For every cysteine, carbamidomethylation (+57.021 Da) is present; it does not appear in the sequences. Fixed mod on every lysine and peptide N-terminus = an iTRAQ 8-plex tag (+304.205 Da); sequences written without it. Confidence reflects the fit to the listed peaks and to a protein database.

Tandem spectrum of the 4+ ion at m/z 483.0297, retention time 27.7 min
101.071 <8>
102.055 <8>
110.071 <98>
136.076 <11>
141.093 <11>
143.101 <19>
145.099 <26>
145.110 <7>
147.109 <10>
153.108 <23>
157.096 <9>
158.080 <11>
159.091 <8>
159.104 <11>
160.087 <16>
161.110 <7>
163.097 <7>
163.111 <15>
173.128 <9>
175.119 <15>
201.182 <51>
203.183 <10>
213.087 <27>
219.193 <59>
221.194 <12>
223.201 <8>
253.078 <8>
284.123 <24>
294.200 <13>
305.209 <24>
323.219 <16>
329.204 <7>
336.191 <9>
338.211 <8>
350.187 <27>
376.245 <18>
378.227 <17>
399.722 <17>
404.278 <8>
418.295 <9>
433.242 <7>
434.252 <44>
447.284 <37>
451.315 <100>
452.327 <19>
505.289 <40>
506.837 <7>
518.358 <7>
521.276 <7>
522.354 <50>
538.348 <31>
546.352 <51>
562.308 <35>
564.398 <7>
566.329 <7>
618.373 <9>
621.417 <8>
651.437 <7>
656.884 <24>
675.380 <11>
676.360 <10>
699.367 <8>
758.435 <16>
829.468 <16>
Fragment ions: 451.315 = y1 +K; 538.348 = y2 +S; 338.211 = y3^2 +H; 566.329 = y7^2; 434.252 = b1 +E; 562.308 = b2 +Q; 699.367 = b3 +H; 350.187 = b3^2; 399.722 = b4^2 +V; 329.204 = y3-H2O^2; 101.071 = Imm-Q; 102.055 = Imm-E; 110.071 = Imm-H; 305.209 = cleaved tag
Putative peptide: EQHVIETLHSK
How sure: 99%
PTMs: only the fixed ones | Formula: C71[13C]14H141N23[15N]2O25 | Theoretical neutral mass: 1928.0941 Da | Explained intensity: 34% | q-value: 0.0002 | Organism: Penaeus vannamei | Neutral mass: 1928.090 Da | Order taken from the database: I5-L8

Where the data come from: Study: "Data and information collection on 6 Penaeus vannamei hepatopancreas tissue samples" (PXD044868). The sample was taken from Penaeus vannamei. Recorded for this sample: material: hepatopancreas; treatment: white spot syndrome virus infection; time: 12 h post infection. Peptides were produced with trypsin as the protease. Spectrometer: Q Exactive HF.